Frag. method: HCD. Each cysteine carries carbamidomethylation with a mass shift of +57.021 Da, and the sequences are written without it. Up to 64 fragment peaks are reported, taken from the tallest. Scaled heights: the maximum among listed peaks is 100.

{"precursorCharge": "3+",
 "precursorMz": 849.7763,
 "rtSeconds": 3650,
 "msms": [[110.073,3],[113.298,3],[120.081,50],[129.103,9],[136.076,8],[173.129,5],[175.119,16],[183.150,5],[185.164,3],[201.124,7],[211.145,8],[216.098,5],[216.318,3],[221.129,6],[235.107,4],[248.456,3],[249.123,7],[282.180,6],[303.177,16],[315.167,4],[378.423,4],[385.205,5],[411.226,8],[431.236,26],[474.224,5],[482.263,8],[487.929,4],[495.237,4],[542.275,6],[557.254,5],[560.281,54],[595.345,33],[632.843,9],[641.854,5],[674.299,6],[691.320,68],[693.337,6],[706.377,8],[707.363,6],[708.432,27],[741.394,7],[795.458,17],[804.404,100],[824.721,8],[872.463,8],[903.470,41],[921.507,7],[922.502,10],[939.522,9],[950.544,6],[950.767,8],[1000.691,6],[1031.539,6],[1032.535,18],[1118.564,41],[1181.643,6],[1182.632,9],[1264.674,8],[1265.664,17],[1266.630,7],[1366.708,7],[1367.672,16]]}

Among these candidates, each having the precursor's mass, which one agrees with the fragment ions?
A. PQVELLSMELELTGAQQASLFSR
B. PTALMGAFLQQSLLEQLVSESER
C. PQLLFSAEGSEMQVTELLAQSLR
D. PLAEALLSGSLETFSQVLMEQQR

The answer is PLAEALLSGSLETFSQVLMEQQR, option D. b and y ions with a match: 1 for A, 1 for B, 1 for C and 18 for D.

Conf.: 0.99
Explained peaks:
  804.404 y6
  691.320 y5
  560.281 y4
  120.081 immonium F
  903.470 y7
  1118.564 y9
  595.345 b6
  708.432 b7
  431.236 y3
  795.458 b8
  303.177 y2
  175.119 y1
  939.522 b10
  482.263 b5
  1264.674 b13-H2O
  411.226 b4
  211.145 b2
  921.507 b10-H2O
  249.123 int(TF)
  201.124 int(LS)
  1031.539 y8
  1181.643 b12
  282.180 b3
  674.299 y5-NH3
  221.129 int(TF-CO)
  542.275 y4-H2O
  216.098 int(SQ)
  173.129 int(LS-CO)
  183.150 a2
  315.167 int(SQV)
  235.107 int(FS)